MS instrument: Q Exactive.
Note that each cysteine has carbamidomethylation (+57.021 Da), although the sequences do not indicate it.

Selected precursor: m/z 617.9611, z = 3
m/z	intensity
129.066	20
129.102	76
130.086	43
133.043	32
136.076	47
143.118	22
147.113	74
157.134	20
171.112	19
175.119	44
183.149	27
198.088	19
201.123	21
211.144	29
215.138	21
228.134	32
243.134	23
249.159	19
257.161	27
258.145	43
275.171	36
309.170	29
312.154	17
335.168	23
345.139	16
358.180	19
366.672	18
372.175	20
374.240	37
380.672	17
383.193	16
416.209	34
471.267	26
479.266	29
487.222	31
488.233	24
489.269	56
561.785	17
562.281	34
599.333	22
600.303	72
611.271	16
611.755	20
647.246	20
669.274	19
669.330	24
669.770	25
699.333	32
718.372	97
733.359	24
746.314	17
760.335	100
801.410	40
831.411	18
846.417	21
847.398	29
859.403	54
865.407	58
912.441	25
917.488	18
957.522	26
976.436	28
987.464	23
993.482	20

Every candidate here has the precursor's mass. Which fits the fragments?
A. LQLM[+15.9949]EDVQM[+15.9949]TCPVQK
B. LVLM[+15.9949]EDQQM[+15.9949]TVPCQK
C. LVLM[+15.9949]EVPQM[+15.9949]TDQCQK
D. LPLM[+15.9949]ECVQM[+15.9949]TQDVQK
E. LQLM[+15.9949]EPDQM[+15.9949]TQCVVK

Answer: D
Ion matches (b and y): 5 for A, 2 for B, 2 for C, 13 for D and 2 for E.

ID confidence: 0.98
Peak labels: 147.113 y1; 275.171 y2; 374.240 y3; 489.269 y4; 309.170 y5++; 718.372 y6; 865.407 y7; 211.144 b2; 471.267 b4; 600.303 b5; 760.335 b6; 859.403 b7; 987.464 b8; 129.102 y1-H2O; 130.086 y1-NH3; 257.161 y2-H2O; 258.145 y2-NH3; 801.410 y7-CH4SO; 847.398 y7-H2O; 976.436 y8-NH3; 488.233 y8-H2O++; 183.149 a2; 831.411 a7; 228.134 internal-VQ; 345.139 internal-TQD; 358.180 internal-PLM[+15.9949]; 487.222 internal-PLM[+15.9949]E; 647.246 internal-PLM[+15.9949]EC; 746.314 internal-PLM[+15.9949]ECV; 133.043 imm. C(cam)